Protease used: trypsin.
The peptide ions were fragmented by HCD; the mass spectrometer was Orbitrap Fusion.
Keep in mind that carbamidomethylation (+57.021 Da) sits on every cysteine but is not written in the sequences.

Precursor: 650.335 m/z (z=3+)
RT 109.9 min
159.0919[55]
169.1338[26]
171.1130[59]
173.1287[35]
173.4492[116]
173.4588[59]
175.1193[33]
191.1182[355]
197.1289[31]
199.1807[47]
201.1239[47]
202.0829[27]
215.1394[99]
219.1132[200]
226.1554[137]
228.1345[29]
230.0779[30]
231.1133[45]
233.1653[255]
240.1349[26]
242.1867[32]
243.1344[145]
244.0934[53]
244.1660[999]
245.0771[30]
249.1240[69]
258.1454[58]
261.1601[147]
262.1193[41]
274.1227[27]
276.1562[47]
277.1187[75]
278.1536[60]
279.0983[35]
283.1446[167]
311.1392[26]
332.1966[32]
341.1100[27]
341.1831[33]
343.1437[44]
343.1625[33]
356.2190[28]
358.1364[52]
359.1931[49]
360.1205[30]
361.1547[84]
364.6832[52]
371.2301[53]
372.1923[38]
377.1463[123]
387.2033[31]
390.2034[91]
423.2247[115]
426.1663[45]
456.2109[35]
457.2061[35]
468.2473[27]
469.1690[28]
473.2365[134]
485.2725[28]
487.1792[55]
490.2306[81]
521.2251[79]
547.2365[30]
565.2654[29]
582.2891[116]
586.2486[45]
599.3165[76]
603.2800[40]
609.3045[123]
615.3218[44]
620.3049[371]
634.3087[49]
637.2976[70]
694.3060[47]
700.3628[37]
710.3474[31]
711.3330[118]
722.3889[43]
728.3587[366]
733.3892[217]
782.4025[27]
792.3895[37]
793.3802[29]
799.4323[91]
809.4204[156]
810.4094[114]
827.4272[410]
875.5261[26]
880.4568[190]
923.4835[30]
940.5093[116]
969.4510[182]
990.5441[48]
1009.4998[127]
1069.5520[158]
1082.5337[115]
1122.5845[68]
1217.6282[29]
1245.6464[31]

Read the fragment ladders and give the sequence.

Since the precursor at m/z 650.335 has charge 3+, its neutral mass is 1947.983 Da.

The y ladder begins at 19.018 (water plus a proton) and is read from the C-terminus:
y2 244.1660: +225.1482 = a gap, perhaps K + P
y3 359.1931: +115.0271 = D
y4 473.2365: +114.0434 = N
y5 620.3049: +147.0684 = F
y6 733.3892: +113.0843 = L/I
y7 880.4568: +147.0676 = F
y8 1009.4998: +129.0430 = E
y9 1122.5845: +113.0847 = L/I
Subtract the last y ion from the whole peptide (MH+): 826.41 = a gap of unknown composition

We read the b series from the N-terminus, starting from a proton (1.007):
b2 242.1867: +241.1794 = a gap, perhaps K + L/I
b3 371.2301: +129.0434 = E
b4 485.2725: +114.0424 = N
b5 599.3165: +114.0440 = N
b6 728.3587: +129.0422 = E
b7 827.4272: +99.0685 = V
b8 940.5093: +113.0821 = L/I
b9 1069.5520: +129.0427 = E

These steps get as far as <241.1794>ENNEVLEFLFND<225.1482>, leaving the gaps open. Any L could be I.

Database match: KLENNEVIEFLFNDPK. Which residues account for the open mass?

241.1794 = KL (calculated 241.179)
225.1482 = PK (calculated 225.148)
Whole peptide: calculated 1947.994 Da, measured 1947.983.

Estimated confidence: 0.90
Fragment annotation: 244.1660 = y2 | 359.1931 = y3 | 473.2365 = y4 | 620.3049 = y5 | 733.3892 = y6 | 880.4568 = y7 | 1009.4998 = y8 | 1122.5845 = y9 | 242.1867 = b2 | 371.2301 = b3 | 485.2725 = b4 | 599.3165 = b5 | 728.3587 = b6 | 364.6832 = b6^2 | 827.4272 = b7 | 940.5093 = b8 | 1069.5520 = b9 | 226.1554 = y2-H2O | 341.1831 = y3-H2O | 456.2109 = y4-NH3 | 603.2800 = y5-NH3 | 468.2473 = b4-NH3 | 582.2891 = b5-NH3 | 710.3474 = b6-H2O | 711.3330 = b6-NH3 | 809.4204 = b7-H2O | 923.4835 = b8-NH3 | 700.3628 = a6 | 799.4323 = a7 | 202.0829 = int ND-CO | 215.1394 = int LE-CO | 230.0779 = int ND | 233.1653 = int FL-CO | 243.1344 = int LE | 244.0934 = int EN | 249.1240 = int EF-CO | 261.1601 = int FL | 262.1193 = int FN | 277.1187 = int EF | 343.1625 = int NEV | 358.1364 = int ENN | 372.1923 = int IEF-H2O | 377.1463 = int FND | 390.2034 = int IEF | 457.2061 = int NNEV | 487.1792 = int ENNE | 490.2306 = int LFND